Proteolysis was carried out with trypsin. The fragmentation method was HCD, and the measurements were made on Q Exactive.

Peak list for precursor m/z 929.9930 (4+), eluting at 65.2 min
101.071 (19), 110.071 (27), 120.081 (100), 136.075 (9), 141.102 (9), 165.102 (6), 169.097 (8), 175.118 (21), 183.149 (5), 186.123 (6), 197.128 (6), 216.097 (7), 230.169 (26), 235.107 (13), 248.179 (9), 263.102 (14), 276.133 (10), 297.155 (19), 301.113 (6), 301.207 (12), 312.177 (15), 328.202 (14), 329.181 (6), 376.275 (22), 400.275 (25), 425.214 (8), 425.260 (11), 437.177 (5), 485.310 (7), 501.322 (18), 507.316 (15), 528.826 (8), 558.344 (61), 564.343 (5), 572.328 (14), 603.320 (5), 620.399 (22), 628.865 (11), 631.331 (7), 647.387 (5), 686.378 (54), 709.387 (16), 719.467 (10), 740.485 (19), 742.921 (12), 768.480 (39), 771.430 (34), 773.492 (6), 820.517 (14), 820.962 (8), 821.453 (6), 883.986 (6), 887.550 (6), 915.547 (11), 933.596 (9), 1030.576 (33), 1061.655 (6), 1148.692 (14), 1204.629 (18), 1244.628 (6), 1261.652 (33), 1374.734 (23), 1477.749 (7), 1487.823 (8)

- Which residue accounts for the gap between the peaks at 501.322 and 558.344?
  Gap 57.022: glycine (G), residue mass 57.021.

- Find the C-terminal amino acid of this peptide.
  The residue is arginine (R).

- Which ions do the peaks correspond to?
  175.118 → y1 +R
312.177 → y2 +H
425.260 → y3 +I
572.328 → y4 +F
709.387 → y5 +H
1204.629 → y10
1261.652 → y11 +G
631.331 → y11 2+
1374.734 → y12 +L
1487.823 → y13 +I
301.207 → b1 +[+229.1629]-A
400.275 → b2 +V
501.322 → b3 +T
558.344 → b4 +G
768.480 → b6 +PL
915.547 → b7 +F
1030.576 → b8 +D
1477.749 → b12
1244.628 → y11-NH3
740.485 → a6
887.550 → a7
141.102 → internal PA-CO
169.097 → internal PA
216.097 → internal GGT
235.107 → internal FD-CO
263.102 → internal FD
276.133 → internal FQ
297.155 → internal PAQ
301.113 → internal QGD
329.181 → internal GGTL
425.214 → internal PAQQ
101.071 → immonium Q
110.071 → immonium H
120.081 → immonium F
230.169 → tag ion

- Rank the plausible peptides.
  #1 [+229.1629]-AVTGPLFDFQGDPAQQGGTLILGPGNNIHFIHR, probability 99%
Likely interfering peptide: [+229.1629]-K[+229.1629]GEPVSAEDLGVSGALTVLMK[+229.1629] [z=3] - y1 376.275, y2 507.316, y3 620.399, y4 719.467, b3 773.492, y5 820.517, y6 933.596, y8 1061.655, y9 1148.692